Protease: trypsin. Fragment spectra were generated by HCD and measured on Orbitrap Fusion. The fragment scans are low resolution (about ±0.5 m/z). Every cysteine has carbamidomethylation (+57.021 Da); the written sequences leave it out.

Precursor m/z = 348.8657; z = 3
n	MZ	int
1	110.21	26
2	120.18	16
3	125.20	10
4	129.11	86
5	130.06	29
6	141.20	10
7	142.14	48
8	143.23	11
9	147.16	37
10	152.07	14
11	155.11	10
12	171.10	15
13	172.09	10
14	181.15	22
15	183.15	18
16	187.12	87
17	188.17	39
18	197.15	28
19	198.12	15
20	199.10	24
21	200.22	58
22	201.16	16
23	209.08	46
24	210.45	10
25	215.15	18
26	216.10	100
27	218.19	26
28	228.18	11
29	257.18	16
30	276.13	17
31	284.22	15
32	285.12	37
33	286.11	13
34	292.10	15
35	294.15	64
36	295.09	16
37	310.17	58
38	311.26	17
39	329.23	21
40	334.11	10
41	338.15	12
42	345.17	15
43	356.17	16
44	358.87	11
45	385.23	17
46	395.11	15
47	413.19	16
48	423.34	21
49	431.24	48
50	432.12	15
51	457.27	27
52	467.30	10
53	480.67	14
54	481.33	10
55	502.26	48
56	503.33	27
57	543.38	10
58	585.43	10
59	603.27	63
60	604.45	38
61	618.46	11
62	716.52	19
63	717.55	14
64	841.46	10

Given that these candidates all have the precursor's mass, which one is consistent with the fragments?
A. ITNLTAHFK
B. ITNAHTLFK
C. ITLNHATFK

A. The counts of b and y ions that match are 11 for A, 6 for B and 8 for C.

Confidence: 0.99
Assigned peaks:
110.21  Imm-H
120.18  Imm-F
129.11  y1-H2O
147.16  y1
187.12  a2
197.15  b2-H2O
215.15  b2
216.10  y3++
276.13  y2-H2O
294.15  y2
329.23  b3
358.87  y6++
413.19  y3-H2O
431.24  y3
432.12  y3 isotope
502.26  y4
543.38  b5
603.27  y5
716.52  y6